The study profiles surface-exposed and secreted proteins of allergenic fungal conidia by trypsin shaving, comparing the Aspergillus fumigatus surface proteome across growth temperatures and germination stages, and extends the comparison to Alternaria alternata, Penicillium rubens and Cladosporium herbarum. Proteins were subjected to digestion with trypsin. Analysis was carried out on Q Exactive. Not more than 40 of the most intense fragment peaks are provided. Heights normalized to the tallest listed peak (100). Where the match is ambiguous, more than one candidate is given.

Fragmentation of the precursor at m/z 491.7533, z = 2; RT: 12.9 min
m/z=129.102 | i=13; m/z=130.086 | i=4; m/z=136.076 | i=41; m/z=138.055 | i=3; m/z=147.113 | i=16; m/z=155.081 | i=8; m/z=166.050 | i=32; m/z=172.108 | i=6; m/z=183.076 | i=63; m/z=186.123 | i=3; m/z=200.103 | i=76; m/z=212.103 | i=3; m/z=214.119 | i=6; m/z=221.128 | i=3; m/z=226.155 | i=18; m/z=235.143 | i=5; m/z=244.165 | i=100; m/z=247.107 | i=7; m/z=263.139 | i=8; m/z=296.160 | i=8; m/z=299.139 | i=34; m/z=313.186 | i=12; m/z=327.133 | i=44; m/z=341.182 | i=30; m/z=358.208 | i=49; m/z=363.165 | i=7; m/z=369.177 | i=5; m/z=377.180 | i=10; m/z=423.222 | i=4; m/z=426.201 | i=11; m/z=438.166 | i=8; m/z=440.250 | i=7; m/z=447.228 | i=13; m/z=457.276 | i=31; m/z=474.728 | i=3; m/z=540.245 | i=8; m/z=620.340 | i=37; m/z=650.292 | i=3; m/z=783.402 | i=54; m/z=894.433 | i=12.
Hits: {"AQYYVNPK": 0.99}
Molecular formula: C46H67N11O13
Monoisotopic mass: 981.4920 Da
Error: +0.1 ppm
Bonds covered: 6 of 7
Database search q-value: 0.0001
Neutral mass: 981.492 Da
Order taken from the database: A1-Q2
Annotated peaks:
- 129.102: y(1)-H2O
- 130.086: y(1)-NH3
- 136.076: immonium Y
- 147.113: y(1)
- 172.108: a(2)
- 183.076: b(2)-NH3
- 186.123: internal-VN-CO
- 200.103: b(2)
- 212.103: internal-NP
- 214.119: internal-VN
- 226.155: y(2)-H2O
- 235.143: internal-YV-CO
- 244.165: y(2)
- 263.139: internal-YV
- 299.139: internal-YY-CO
- 327.133: internal-YY
- 341.182: y(3)-NH3
- 358.208: y(3)
- 363.165: b(3)
- 377.180: internal-YVN
- 426.201: internal-YYV
- 440.250: y(4)-NH3
- 457.276: y(4)
- 540.245: internal-YYVN
- 620.340: y(5)
- 783.402: y(6)
- 894.433: y(7)-NH3